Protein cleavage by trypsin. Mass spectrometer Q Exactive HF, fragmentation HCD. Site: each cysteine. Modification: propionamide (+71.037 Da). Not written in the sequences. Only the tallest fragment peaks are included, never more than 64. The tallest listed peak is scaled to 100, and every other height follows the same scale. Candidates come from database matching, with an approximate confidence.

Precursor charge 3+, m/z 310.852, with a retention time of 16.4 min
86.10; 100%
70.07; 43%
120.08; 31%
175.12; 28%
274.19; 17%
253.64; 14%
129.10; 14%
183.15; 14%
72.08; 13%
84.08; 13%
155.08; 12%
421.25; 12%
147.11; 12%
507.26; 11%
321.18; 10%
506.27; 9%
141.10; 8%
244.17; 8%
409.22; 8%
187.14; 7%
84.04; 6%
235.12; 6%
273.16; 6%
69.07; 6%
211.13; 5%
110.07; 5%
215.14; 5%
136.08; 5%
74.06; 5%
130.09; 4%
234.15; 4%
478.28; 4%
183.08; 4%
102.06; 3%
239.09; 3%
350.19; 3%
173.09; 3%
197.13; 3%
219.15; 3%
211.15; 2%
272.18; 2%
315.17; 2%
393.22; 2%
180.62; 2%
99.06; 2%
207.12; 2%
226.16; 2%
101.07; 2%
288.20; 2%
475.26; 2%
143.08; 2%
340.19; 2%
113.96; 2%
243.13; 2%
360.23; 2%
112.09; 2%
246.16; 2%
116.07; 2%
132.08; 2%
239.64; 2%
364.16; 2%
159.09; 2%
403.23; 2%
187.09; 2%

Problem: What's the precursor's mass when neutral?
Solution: First m/z − 1.00728, then × 3: 929.534 Da.

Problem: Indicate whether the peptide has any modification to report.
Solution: The answer is no.

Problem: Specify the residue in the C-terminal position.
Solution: Lysine, K.

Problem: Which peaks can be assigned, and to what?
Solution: y1 +K = 147.11 | y1^2 = 74.06 | y2 +P = 244.17 | y4 +PH = 478.28 | y4^2 = 239.64 | y7^3 +PIE = 273.16 | b2 +IP = 211.15 | y1-H2O = 129.10 | y1-NH3 = 130.09 | y2-H2O = 226.16 | a2 = 183.15 | internal PIE = 340.19 | internal EPH = 364.16 | immonium P = 70.07 | immonium E-H2O = 84.04 | immonium K-NH3 = 84.08 | immonium L/I = 86.10 | immonium E = 102.06 | immonium H = 110.07

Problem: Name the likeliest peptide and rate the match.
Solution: IPIEPHPK
Estimated confidence: 0.90